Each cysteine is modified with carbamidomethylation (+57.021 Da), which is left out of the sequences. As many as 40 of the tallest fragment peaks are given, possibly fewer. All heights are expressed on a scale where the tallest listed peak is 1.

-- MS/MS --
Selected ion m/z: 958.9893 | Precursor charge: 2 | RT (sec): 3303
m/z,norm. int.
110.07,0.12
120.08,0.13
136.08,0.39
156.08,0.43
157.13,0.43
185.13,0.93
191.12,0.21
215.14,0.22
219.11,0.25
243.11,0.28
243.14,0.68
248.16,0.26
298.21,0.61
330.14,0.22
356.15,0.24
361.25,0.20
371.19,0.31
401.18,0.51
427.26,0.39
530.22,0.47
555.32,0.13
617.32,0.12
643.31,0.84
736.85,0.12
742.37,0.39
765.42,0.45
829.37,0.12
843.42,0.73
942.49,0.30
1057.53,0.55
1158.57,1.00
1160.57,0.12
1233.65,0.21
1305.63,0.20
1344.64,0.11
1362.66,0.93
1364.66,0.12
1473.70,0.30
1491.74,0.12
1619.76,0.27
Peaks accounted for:
156.08: y1
243.11: y2
330.14: y3
401.18: y4
530.22: y5
643.31: y6
742.37: y7
843.42: y8
942.49: y9
1057.53: y10
1158.57: y11
1305.63: y12
1362.66: y13
1619.76: y15
185.13: b2
298.21: b3
427.26: b4
555.32: b5
1344.64: y13-18
1473.70: y14-17
736.85: y14-18^2
157.13: a2
215.14: internal-LE-28
243.14: internal-LE
371.19: internal-LEQ
110.07: imm H
120.08: imm F
Peptide: ALLEQGFTDVTVLEASSH
Posterior probability: 99%
Calculated mass: 1915.9527 Da
Matched intensity: 81%
Protein's organism: Homo sapiens
Measured neutral mass: 1915.964 Da
Order not shown by the fragments: A1-L2

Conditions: organism=Homo sapiens. Fragment ions were generated by HCD.